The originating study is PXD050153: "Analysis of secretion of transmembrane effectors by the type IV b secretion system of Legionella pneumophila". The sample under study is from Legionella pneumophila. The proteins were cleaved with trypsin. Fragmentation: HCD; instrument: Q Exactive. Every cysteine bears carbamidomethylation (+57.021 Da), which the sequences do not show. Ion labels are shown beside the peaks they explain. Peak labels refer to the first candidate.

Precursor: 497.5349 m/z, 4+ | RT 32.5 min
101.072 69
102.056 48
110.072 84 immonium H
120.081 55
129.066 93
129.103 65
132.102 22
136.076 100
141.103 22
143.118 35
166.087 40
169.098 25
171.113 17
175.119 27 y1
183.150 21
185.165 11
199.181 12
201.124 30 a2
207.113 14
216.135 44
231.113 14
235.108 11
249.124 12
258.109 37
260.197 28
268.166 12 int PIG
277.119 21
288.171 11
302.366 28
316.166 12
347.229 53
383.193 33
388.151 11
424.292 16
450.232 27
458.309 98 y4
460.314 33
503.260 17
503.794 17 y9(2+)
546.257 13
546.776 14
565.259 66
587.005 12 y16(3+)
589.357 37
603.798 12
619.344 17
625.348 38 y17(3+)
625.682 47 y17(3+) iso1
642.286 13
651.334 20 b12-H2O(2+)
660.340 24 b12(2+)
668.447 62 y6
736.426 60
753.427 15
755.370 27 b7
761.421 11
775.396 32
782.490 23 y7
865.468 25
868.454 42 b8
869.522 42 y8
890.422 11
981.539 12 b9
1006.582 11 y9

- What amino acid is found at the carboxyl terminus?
  Residue: arginine (R).

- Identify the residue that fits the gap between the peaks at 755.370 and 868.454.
  Gap: 113.084 | Match: leucine or isoleucine (L/I) | Residue mass: 113.084

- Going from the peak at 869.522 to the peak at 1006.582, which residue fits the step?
  A residue mass of 137.059, that of histidine (H), matches the observed gap of 137.060.

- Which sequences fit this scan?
  IDGRPDTIIHSNPIGLIR
How sure: firm
Next best: -